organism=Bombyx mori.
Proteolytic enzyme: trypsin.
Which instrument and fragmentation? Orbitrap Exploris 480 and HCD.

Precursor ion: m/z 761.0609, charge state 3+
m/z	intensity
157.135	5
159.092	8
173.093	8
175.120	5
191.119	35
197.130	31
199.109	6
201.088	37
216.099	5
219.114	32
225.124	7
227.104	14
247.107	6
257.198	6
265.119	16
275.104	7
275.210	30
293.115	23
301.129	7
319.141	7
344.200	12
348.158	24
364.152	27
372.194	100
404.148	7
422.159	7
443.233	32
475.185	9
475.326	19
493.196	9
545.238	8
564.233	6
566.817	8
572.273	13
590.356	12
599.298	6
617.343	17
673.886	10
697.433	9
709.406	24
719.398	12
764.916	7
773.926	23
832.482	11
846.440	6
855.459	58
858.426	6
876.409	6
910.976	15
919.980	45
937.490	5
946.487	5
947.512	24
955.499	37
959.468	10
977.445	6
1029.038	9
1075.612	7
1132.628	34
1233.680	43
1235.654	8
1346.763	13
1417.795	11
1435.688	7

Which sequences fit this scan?
#1 [Gln->pyro-Glu]-QIFAEYEALTGKDIEDSIKK (99%)

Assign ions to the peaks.
  173.093 int. AE-CO
  191.119 int. FA-CO
  197.130 a_2
  201.088 int. AE
  219.114 int. FA
  225.124 b_2
  257.198 y_2-H2O
  265.119 int. EY-CO
  275.104 int. EY-H2O
  275.210 y_2
  293.115 int. EY
  344.200 a_3
  348.158 int. FAE
  364.152 int. AEY
  372.194 b_3
  404.148 int. EYE-H2O
  422.159 int. EYE
  443.233 b_4
  475.326 y_4
  493.196 int. AEYE
  566.817 y_10²⁺
  572.273 b_5
  590.356 y_5
  617.343 y_11²⁺
  673.886 y_12²⁺
  709.406 y_13²⁺
  719.398 y_6
  764.916 y_14-H2O²⁺
  773.926 y_14²⁺
  832.482 y_7
  855.459 y_15²⁺
  910.976 y_16-H2O²⁺
  919.980 y_16²⁺
  946.487 y_17-H2O²⁺
  947.512 y_8
  955.499 y_17²⁺
  1029.038 y_18²⁺
  1075.612 y_9
  1132.628 y_10
  1233.680 y_11
  1346.763 y_12
  1417.795 y_13

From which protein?
Annexin (692381, Q9NL61), residues 214 to 233 (shared; other genes: 2).

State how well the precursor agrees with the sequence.
Computed m/z 761.0581, giving +3.6 ppm error.

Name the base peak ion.
You are looking at b_3 at m/z 372.194, which corresponds to the first 3 residues (QIF), charge 1+.

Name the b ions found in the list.
b2, b3, b4 and b5.